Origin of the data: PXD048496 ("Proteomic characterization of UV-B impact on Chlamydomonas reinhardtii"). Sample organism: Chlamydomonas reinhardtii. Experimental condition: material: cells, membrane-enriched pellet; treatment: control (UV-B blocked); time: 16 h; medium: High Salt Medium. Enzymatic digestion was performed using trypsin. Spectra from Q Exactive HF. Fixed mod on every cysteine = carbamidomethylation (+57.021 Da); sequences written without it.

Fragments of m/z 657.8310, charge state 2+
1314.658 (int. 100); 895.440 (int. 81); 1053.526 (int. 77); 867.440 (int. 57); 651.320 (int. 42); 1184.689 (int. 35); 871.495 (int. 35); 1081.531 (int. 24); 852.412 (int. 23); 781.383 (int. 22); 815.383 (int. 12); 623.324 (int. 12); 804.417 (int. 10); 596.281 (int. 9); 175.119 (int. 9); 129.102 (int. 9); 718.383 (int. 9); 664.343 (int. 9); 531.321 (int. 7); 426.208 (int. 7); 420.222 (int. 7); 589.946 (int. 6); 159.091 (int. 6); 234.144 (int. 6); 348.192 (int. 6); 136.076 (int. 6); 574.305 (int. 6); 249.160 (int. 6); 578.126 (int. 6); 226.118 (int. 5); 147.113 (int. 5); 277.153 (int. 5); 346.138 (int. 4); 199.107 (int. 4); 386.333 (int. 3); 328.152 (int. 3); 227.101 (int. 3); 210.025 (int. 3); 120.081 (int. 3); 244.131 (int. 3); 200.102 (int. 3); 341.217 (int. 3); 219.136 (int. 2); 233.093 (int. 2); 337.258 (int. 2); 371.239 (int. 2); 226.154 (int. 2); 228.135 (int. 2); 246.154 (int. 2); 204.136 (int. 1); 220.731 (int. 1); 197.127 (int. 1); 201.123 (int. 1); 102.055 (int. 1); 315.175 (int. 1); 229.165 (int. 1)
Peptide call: [Gln->pyro-Glu]-QSARPQPFWSK (prob. 99%)
Precursor mass error: -3.2 ppm; Matched intensity: 48%; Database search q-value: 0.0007; From protein: Uncharacterized protein (CHLRE_12g499350v5, A8JGI1); Organism: Chlamydomonas reinhardtii
Peak identities: {"120.08": "immonium F", "129.10": "y1-H2O", "147.11": "y1", "159.09": "immonium W", "234.14": "y2", "315.18": "SAR internal", "420.22": "y3", "426.21": "b4", "623.32": "a6", "651.32": "b6", "664.34": "y5", "867.44": "a8", "895.44": "b8", "1314.66": "precursor"}